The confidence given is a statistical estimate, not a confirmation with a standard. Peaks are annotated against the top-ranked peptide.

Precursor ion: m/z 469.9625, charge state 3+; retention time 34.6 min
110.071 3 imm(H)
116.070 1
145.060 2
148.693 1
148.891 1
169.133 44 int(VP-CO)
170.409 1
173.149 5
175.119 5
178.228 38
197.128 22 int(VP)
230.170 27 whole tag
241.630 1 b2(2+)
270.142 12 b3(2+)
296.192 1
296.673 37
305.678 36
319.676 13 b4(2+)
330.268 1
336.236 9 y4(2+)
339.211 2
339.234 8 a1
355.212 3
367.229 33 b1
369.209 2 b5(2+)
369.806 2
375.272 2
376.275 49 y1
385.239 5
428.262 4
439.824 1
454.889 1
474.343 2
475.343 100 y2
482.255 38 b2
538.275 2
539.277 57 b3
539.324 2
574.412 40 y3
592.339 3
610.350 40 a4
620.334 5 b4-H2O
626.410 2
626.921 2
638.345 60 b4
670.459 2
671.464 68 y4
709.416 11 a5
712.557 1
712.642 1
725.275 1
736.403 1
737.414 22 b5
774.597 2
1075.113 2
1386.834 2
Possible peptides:
* [TMT6plex]-HN[Deamidated]GVVPVVK[TMT6plex] | very strong, 99%
Mods: a TMT 6/10/11-plex tag on the N-terminus, deamidation on N2 and a TMT 6/10/11-plex tag on K9
Chemical formula: C59[13C]8H112N14[15N]2O16
Calculated mass: 1406.8651 Da
Share of listed intensity explained: 79%
Backbone bonds with an ion: 8 of 8
Precursor neutral mass: 1406.866 Da
Order not shown by the fragments: none

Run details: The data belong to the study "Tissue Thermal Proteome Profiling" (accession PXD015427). Species: Rattus norvegicus. The protease here was trypsin. The mass spectrometer used was Q Exactive, with HCD as the fragmentation method.